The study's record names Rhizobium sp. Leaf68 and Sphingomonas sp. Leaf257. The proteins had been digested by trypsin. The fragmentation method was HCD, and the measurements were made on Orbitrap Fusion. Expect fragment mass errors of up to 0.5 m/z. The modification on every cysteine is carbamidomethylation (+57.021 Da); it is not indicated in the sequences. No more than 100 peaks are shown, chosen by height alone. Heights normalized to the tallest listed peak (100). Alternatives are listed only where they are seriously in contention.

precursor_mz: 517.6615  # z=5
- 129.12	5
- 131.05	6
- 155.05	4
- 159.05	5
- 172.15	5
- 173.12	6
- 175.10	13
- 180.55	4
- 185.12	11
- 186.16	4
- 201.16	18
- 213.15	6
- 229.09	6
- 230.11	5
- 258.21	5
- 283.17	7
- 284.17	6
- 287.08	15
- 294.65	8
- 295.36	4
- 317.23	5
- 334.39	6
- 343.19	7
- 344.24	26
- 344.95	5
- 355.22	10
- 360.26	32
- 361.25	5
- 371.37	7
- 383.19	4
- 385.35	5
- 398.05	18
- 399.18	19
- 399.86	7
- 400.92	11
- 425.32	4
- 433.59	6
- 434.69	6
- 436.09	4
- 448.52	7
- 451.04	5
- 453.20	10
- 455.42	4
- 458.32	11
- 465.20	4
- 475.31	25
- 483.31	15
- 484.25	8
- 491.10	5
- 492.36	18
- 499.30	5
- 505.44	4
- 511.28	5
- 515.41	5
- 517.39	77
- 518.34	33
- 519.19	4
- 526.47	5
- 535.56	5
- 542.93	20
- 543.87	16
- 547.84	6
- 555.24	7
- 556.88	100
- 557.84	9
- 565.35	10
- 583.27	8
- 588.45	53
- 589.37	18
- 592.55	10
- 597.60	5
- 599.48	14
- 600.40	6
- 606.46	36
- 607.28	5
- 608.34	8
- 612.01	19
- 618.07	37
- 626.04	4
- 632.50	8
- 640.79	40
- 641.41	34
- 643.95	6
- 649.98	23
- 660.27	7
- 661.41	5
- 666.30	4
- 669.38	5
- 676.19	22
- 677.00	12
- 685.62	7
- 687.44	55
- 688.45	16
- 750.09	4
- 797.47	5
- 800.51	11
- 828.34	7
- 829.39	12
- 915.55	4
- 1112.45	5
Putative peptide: DSIHGRYPGEVSAEGNDIVIDGKR
Assignment confidence: near certain
Next best: none close
Calculated monoisotopic mass: 2583.2677 Da
Error: +1.3 ppm
Explained intensity: 43%
Bond coverage: 13 of 23
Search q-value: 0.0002
Order not fixed by the main ion series: D1-H4, G5-R6, P8-E10, A13-N16, G22-K23
Fragment ions:
556.88 b10²⁺
687.44 y6
588.45 y5
640.79 y18³⁺ or b12-H2O²⁺
606.46 b11²⁺
360.26 y3
344.24 y6²⁺
475.31 y4
649.98 b12²⁺
492.36 b9²⁺ or b5-H2O
589.37 y5 iso1
688.45 y6 iso1
175.10 y1
829.39 b7
400.92 y7²⁺
185.12 b2-H2O
458.32 y8²⁺ or y4-NH3
800.51 y7
453.20 b4
643.95 y12²⁺
361.25 y3 iso1
1112.45 b10
915.55 y8
666.30 b6